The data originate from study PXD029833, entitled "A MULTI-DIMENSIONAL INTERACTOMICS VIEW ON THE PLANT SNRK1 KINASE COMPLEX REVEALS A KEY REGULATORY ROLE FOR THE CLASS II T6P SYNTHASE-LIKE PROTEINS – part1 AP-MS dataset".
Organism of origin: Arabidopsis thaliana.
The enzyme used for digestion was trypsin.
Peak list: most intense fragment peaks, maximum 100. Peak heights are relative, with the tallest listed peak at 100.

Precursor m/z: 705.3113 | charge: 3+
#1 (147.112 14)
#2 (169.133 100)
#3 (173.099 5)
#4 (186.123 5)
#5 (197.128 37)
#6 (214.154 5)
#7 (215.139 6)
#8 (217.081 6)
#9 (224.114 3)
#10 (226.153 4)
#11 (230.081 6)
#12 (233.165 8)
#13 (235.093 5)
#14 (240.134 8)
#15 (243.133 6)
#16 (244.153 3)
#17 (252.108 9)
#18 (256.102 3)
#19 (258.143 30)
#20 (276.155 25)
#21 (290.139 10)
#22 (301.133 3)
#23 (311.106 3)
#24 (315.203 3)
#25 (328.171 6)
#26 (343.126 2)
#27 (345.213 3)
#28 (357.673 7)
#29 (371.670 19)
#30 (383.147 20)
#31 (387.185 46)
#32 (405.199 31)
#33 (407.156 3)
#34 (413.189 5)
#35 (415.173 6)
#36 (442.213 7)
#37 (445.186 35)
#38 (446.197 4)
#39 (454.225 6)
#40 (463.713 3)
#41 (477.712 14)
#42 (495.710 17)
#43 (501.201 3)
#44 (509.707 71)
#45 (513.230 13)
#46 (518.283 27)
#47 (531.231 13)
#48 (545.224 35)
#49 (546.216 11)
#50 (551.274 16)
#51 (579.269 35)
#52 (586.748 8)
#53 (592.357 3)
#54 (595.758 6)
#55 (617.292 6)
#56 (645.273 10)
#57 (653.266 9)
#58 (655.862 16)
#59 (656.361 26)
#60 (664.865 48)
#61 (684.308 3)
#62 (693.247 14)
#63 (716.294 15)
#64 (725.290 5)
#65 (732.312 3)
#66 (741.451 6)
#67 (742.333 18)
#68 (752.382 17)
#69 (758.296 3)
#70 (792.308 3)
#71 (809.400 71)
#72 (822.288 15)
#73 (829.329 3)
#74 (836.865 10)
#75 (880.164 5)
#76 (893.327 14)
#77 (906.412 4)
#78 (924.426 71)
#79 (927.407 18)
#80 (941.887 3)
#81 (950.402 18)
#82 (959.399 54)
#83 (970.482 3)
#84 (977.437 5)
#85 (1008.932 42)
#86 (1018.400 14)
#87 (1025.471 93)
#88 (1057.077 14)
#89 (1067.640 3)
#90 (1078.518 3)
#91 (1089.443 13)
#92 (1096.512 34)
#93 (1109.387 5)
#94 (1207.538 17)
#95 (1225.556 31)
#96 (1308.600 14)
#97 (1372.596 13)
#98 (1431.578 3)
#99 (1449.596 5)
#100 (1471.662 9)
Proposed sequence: PVMNHYM[Oxidation]EATDGSFIEEK [0.99]
Calculated mass: 2112.9132 Da | Precursor mass error: -0.6 ppm | Share of listed intensity explained: 76% | Cleavages seen: 17 of 17 | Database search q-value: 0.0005 | Precursor neutral mass: 2112.912 Da | Order not fixed by the main ion series: none
Interpreted peaks:
147.112,y1
276.155,y2
405.199,y3
518.283,y4
752.382,y6
809.400,y7
924.426,y8
1025.471,y9
1096.512,y10
1225.556,y11
1372.596,y12
836.865,y14^2+
959.399,y16^2+
1008.932,y17^2+
197.128,b2
328.171,b3
442.213,b4
579.269,b5
290.139,b5^2+
742.333,b6
371.670,b6^2+
445.186,b7^2+
1018.400,b8
509.707,b8^2+
1089.443,b9
545.224,b9^2+
595.758,b10^2+
653.266,b11^2+
1449.596,b13
725.290,b13^2+
258.143,y2-H2O
387.185,y3-H2O
906.412,y8-H2O
1078.518,y10-H2O
1207.538,y11-H2O
1471.662,y13-CH4SO
927.407,y16-CH4SO^2+
950.402,y16-H2O^2+
501.201,b8-NH3^2+
586.748,b10-H2O^2+
1431.578,b13-H2O
716.294,b13-H2O^2+
169.133,a2
551.274,a5
215.139,int(IE-CO)
217.081,int(TD)
224.114,int(NH-CO)
243.133,int(IE)
252.108,int(NH)
311.106,int(YM[Oxidation])
383.147,int(MNH)
407.156,int(DGSF)
415.173,int(NHY)